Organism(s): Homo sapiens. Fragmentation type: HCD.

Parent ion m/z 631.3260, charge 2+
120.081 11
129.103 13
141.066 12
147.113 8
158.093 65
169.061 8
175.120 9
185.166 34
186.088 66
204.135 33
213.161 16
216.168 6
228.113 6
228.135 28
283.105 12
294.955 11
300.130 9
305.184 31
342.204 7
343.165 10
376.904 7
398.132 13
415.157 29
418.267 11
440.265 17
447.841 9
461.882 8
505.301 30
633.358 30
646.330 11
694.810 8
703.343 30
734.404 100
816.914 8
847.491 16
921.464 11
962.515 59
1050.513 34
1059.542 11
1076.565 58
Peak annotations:
y1	147.113
y2	204.135
y3	305.184
y4	418.267
y5	505.301
y6	633.358
y7	734.404
y8	847.491
y9	962.515
y10	1076.565
b2	186.088
b3	300.130
b4	415.157
y1-H2O	129.103
y10-NH3	1059.542
b2-NH3	169.061
b3-NH3	283.105
b4-NH3	398.132
a2	158.093
int. NDI	343.165
Top candidate: NANDITQSLTGK
Probability: 0.99
Other candidates: none
PTMs: none; Precursor error: +5.1 ppm; Backbone bonds with an ion: 10 of 11; Protein's organism: Homo sapiens; Observed mass: 1260.637 Da; Order not fixed by the main ion series: N1-A2